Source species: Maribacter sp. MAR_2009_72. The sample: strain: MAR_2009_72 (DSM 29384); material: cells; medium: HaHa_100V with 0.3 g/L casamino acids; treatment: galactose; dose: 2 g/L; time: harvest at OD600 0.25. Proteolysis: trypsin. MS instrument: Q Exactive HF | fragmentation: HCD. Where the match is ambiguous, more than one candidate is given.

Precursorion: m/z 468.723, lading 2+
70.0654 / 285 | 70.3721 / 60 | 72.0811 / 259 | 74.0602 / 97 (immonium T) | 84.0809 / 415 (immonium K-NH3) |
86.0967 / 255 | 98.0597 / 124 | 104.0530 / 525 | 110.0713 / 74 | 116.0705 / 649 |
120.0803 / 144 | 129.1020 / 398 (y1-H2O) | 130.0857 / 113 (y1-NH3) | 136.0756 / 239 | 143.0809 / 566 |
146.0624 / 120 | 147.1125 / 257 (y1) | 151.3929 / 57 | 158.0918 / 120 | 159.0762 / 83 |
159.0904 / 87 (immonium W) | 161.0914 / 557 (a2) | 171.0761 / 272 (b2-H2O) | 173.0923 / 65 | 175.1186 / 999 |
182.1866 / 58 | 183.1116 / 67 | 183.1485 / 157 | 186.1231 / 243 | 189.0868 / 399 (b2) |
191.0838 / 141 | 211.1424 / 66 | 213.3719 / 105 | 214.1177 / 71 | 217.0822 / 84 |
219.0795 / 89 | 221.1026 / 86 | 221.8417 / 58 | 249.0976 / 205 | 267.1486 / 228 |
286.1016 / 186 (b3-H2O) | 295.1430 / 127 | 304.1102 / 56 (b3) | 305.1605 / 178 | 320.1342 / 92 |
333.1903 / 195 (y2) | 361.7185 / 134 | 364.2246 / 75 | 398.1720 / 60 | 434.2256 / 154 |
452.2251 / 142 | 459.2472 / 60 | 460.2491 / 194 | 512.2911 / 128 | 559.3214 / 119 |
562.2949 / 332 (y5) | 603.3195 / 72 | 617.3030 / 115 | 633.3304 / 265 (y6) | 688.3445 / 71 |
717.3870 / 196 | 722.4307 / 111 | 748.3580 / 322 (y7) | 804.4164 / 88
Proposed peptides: {"STDAGATWK": 0.99}
Modifications: none
Explained intensity: 32%
Precursor neutral mass: 935.431 Da
Order taken from the database: S1-T2, G5-T7